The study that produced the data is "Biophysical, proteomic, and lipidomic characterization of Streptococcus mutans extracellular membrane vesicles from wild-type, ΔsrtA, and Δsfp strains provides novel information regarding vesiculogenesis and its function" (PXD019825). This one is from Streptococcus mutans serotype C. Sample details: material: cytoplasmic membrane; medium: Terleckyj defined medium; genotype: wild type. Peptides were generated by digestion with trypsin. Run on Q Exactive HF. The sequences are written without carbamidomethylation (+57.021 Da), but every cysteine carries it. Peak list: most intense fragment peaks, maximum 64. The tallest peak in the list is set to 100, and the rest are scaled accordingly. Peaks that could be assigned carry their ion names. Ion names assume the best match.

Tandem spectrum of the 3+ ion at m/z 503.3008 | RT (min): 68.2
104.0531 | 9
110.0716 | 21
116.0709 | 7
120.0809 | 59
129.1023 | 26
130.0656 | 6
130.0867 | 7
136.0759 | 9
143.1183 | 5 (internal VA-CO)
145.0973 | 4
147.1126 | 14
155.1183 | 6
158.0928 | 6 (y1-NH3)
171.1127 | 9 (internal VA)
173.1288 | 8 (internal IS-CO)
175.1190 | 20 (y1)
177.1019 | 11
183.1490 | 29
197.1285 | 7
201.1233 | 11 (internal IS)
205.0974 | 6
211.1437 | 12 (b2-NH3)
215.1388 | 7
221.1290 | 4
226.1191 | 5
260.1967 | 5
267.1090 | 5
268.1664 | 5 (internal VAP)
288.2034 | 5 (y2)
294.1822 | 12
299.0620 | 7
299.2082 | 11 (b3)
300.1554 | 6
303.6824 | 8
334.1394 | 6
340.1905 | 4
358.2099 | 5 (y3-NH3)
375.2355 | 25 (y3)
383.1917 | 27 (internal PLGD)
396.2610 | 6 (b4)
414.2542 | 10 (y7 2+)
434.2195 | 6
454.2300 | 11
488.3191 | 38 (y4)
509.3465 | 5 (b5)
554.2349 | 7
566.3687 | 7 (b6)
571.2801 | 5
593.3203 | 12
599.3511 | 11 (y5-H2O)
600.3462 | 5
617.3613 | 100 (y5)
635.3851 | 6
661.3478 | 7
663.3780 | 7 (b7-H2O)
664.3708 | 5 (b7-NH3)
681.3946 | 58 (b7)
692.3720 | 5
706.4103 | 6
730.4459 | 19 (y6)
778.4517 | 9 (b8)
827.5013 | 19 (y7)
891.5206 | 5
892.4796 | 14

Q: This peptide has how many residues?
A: Residue count: 14.

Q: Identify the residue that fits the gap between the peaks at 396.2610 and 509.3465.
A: The spacing comes out at 113.0855. That corresponds to leucine or isoleucine (L/I), residue mass 113.0841.

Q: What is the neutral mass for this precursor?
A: 1506.881 Da [(m/z − 1.00728) × 3].

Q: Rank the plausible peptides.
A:
#1 KVAPLGDPIEISLR | confident, 99%

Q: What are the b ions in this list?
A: b3, b4, b5, b6, b7 and b8.

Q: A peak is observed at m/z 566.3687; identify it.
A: For m/z 566.3687, the assignment is b6: the first 6 residues (KVAPLG), charge 1+.